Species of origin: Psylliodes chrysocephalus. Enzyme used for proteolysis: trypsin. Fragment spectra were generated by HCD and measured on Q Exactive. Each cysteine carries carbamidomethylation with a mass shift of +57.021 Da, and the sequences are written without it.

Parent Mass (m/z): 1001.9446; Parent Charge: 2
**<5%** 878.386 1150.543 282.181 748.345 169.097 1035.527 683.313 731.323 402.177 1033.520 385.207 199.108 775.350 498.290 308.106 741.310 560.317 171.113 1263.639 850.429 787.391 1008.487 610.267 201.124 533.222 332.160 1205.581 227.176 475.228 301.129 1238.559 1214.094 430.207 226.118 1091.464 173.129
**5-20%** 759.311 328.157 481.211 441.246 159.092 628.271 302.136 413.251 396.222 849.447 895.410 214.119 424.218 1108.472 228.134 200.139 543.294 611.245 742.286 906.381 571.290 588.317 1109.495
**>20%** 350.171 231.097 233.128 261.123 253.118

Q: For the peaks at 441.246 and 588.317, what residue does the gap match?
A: For a gap of 147.071, the match is phenylalanine (F), with residue mass 147.068.

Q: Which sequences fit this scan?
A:
- GGVNIFCFPETWNMPYA, probability 99%

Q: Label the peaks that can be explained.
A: 253.118 = y2, 350.171 = y3, 481.211 = y4, 1108.472 = y9, 214.119 = b3, 328.157 = b4, 441.246 = b5, 588.317 = b6, 748.345 = b7, 895.410 = b8, 332.160 = y3-H2O, 424.218 = b5-NH3, 571.290 = b6-NH3, 731.323 = b7-NH3, 878.386 = b8-NH3, 413.251 = a5, 560.317 = a6, 402.177 = TWN internal, 628.271 = PETWN internal, 759.311 = PETWNM internal, 159.092 = Imm-W